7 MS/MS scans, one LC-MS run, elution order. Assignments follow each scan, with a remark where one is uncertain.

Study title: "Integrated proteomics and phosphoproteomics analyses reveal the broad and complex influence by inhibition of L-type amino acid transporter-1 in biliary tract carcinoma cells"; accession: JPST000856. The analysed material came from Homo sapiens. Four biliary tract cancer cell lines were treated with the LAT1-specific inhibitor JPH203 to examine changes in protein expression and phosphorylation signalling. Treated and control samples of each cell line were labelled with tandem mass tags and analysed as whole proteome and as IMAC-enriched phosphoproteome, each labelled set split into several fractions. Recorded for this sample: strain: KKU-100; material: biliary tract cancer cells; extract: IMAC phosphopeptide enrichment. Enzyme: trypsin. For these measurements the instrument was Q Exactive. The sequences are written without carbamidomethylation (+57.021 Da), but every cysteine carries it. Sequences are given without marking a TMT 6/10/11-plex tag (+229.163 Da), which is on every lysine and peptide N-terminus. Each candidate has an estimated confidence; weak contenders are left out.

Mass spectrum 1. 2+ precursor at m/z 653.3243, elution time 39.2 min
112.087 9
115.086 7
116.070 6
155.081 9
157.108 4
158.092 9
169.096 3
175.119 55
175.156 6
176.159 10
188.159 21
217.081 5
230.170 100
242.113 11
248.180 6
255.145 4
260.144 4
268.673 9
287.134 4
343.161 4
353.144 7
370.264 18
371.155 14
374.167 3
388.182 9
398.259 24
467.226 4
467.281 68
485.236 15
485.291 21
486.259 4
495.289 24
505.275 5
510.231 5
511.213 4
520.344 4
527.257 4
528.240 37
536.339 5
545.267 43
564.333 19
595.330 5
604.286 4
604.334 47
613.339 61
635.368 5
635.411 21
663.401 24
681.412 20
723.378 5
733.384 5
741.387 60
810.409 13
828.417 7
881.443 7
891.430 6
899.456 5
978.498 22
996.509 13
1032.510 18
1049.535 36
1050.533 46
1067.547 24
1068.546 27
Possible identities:
#1 PAS(+79.97)PVPGSER - 99%
Intensity explained: 52% | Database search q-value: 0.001 | From protein: GAS2-like protein 1 (GAS2L1, Q99501) | Location: 304-313
Interpreted peaks:
230.170 → whole tag
467.281 → b3-H3PO4
741.387 → y7
175.119 → y1
604.334 → precursor-H3PO4(2+)
545.267 → y5
528.240 → y5-NH3
398.259 → b2
663.401 → b5-H3PO4
564.333 → b4-H3PO4
370.264 → a2
371.155 → internal-PGSE
810.409 → y8-H3PO4
242.113 → internal-PGS
112.087 → imm(R-NH3)
158.092 → y1-NH3
881.443 → y9-H3PO4
723.378 → y7-H2O
527.257 → y5-H2O
287.134 → y2-NH3
157.108 → y1-H2O
374.167 → y3-NH3

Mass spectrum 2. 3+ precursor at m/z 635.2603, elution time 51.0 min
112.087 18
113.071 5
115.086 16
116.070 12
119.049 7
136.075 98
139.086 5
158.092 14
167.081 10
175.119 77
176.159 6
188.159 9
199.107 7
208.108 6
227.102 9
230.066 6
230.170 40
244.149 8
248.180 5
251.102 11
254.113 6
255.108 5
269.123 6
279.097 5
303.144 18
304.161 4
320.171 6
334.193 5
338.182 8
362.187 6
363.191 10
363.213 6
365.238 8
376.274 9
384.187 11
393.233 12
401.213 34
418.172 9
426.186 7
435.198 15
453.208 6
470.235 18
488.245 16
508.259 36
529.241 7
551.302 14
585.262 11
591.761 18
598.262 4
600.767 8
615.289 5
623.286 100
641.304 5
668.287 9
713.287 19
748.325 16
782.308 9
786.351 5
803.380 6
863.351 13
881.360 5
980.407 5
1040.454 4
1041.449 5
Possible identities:
#1 YDDYRDYDS(+79.97)PER picked at isotope +1 - 98%
Intensity explained: 68% | From protein: RNA-binding protein 5 (RBM5, P52756) | Location: 51-62
Interpreted peaks:
623.286 → b3
136.075 → imm(Y)
175.119 → y1
230.170 → whole tag
508.259 → b2
401.213 → y3
470.235 → y4-H3PO4
112.087 → imm(R-NH3)
591.761 → y9-H3PO4(2+)
748.325 → y6-H3PO4
435.198 → internal-DYR
158.092 → y1-NH3
863.351 → y7-H3PO4
393.233 → b1
251.102 → internal-DY-CO
585.262 → y5-H3PO4
384.187 → y3-NH3
668.287 → b8(2+)
227.102 → internal-PE
365.238 → a1
529.241 → b6(2+)
199.107 → internal-PE-CO
320.171 → internal-YR
279.097 → internal-DY
786.351 → b4
1041.449 → b6-NH3 M+1
304.161 → y2
1040.454 → b6-NH3
598.262 → internal-YRDY

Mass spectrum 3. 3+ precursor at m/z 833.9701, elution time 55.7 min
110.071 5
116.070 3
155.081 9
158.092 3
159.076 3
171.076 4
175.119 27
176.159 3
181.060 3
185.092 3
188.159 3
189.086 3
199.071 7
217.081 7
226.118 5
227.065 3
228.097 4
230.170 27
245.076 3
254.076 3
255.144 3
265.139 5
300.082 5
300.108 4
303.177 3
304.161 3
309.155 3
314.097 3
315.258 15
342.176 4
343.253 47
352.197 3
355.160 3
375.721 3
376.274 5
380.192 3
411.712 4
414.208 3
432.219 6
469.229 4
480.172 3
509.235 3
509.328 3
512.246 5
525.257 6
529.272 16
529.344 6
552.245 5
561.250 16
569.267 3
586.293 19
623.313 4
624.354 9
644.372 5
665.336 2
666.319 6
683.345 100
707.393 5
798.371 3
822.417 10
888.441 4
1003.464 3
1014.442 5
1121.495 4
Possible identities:
#1 LPS(+79.97)DT(+79.97)DDS(+79.97)DASEDPGPGAER - 85%
#2 LPS(+79.97)DTDDS(+79.97)DAS(+79.97)EDPGPGAER - 5%
Positional isomers that this scan does not fully resolve.
Intensity explained: 73% | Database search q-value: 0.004 | From protein: 18S rRNA aminocarboxypropyltransferase (TSR3, Q9UJK0) | Location: 257-276
Interpreted peaks, taking the likeliest candidate:
683.345 → y7
343.253 → b1
230.170 → whole tag
175.119 → y1
586.293 → y6
529.272 → y5
315.258 → a1
155.081 → internal-PG
624.354 → b4-H3PO4
199.071 → internal-SE-H2O
217.081 → internal-SE
666.319 → y7-NH3
432.219 → y4
226.118 → internal-PGA
512.246 → y5-NH3
265.139 → y5(2+)
1014.442 → y10
342.176 → y7(2+)
304.161 → y2
380.192 → internal-PGPGA
509.235 → internal-PGPGAE
245.076 → internal-ED
189.086 → internal-SE-CO
509.328 → b3-H3PO4
798.371 → y8
569.267 → y6-NH3
227.065 → internal-ED-H2O
158.092 → y1-NH3
159.076 → internal-AS
355.160 → internal-PGAE
414.208 → y4-H2O
309.155 → internal-PGPG
665.336 → y7-H2O

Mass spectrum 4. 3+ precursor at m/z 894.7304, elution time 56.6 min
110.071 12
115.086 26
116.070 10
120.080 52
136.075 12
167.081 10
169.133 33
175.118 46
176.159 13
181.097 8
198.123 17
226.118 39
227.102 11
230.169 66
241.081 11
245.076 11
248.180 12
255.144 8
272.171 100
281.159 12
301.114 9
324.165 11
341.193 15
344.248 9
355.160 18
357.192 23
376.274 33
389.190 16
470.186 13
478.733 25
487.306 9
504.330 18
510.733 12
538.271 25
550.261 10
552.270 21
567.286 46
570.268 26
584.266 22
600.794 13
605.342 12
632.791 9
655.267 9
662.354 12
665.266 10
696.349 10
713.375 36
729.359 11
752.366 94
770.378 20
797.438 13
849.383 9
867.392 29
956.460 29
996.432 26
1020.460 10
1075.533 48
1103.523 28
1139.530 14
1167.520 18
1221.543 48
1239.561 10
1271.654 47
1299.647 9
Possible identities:
#1 RM(+15.99)EDEGGFPVPQEN(+0.98)GQPES(+79.97)PR - 90%
Intensity explained: 56% | From protein: Protein FAM83H (FAM83H, Q6ZRV2) | Location: 980-1000
Interpreted peaks:
272.171 → y2
752.366 → y7-H3PO4
230.169 → whole tag
120.080 → imm(F)
1221.543 → y11-H3PO4
567.286 → y5-H3PO4
175.118 → y1
713.375 → b4-CH4SO
956.460 → b7-CH4SO
867.392 → y8-H3PO4
1103.523 → b8-CH4SO
996.432 → y9-H3PO4
584.266 → b8(2+)
355.160 → internal-PQE
1167.520 → b8
389.190 → b4(2+)
341.193 → y3-H3PO4
1139.530 → a8
470.186 → internal-PQEN(+0.98)
510.733 → b7(2+)
662.354 → b3
1020.460 → b7
665.266 → y5
655.267 → internal-PQEN(+0.98)GQ
1299.647 → b10-CH4SO
301.114 → internal-N(+0.98)GQ
632.791 → b9(2+)
255.144 → y2-NH3

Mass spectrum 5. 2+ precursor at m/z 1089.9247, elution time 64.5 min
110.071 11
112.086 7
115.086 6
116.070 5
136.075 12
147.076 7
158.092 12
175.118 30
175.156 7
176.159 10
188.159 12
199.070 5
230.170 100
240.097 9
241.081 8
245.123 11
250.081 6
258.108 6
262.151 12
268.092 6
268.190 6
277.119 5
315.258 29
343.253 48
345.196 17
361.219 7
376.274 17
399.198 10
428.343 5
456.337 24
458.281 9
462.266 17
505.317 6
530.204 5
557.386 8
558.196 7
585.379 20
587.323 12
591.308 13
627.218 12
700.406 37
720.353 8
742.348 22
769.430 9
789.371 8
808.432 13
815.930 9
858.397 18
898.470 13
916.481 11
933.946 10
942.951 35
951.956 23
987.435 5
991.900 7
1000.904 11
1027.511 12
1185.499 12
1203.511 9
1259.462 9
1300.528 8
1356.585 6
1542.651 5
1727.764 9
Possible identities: no confident match

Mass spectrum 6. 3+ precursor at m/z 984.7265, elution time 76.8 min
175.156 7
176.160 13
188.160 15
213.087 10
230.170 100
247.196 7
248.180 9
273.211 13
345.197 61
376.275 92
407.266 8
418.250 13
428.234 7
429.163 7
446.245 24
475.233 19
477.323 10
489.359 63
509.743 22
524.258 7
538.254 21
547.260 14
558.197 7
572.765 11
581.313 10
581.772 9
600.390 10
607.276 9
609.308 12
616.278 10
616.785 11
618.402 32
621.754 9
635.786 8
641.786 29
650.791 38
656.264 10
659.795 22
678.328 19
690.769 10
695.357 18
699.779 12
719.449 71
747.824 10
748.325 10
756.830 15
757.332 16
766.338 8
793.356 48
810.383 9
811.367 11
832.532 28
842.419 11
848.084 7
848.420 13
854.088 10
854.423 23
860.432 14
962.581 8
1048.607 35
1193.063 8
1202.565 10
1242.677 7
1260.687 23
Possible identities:
#1 DTYS(+79.97)DRSGS(+79.97)S(+79.97)S(+79.97)PDSEITELK - 50%
#2 DTYSDRS(+79.97)GS(+79.97)S(+79.97)S(+79.97)PDSEITELK - 30%
#3 DTYS(+79.97)DRS(+79.97)GSS(+79.97)S(+79.97)PDSEITELK - 5%
Positional isomers that this scan does not fully resolve.
From protein: CTP synthase 1 (CTPS1, P17812) | Location: 565-584
Interpreted peaks, taking the likeliest candidate:
230.170 → whole tag
376.275 → y1
719.449 → y4
489.359 → y2
345.197 → b1
793.356 → b5-H3PO4
1048.607 → y7
618.402 → y3
832.532 → y5
446.245 → b2
1260.687 → y9
678.328 → b4-H3PO4
475.233 → b6-H3PO4(2+)
547.260 → b8-H3PO4(2+)
418.250 → a2
609.308 → b3
600.390 → y3-H2O
213.087 → internal-PD
581.313 → a3
1242.677 → y9-H2O
429.163 → internal-PDSE
428.234 → b2-H2O

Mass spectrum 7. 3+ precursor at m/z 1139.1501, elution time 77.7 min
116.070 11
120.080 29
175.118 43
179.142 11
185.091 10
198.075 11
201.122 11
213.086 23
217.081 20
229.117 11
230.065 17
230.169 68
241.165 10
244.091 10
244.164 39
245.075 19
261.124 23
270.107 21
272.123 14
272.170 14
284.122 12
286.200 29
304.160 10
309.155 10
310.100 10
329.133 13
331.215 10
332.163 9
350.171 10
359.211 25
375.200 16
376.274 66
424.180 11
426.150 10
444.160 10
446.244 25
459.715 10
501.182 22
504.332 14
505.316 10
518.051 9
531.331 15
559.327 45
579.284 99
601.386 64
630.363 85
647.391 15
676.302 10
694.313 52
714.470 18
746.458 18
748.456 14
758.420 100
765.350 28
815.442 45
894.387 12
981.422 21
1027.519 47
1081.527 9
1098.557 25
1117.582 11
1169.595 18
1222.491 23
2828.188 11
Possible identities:
#1 ESLAQGPDAAT(+79.97)T(+79.97)DELSSLGSDSEAN(+0.98)GFAER - 90%
Intensity explained: 64% | From protein: TBC1 domain family member 10A (TBC1D10A, Q9BXI6) | Location: 24-53
Interpreted peaks:
758.420 → b5
579.284 → y5
630.363 → b4
230.169 → whole tag
694.313 → y6
1027.519 → b8
815.442 → b6
559.327 → b3
175.118 → y1
120.080 → imm(F)
765.350 → y7
359.211 → b1
446.244 → b2
1098.557 → b9
1222.491 → y12-H2O
213.086 → internal-PD
270.107 → internal-GPD
981.422 → y9
217.081 → internal-SE
245.075 → internal-DE
1169.595 → b10
375.200 → y3
531.331 → a3
894.387 → y8
284.122 → internal-PDA
201.122 → internal-SL
676.302 → y6-H2O
185.091 → internal-PD-CO
331.215 → a1
304.160 → y2
244.091 → internal-AN(+0.98)G
1081.527 → b9-NH3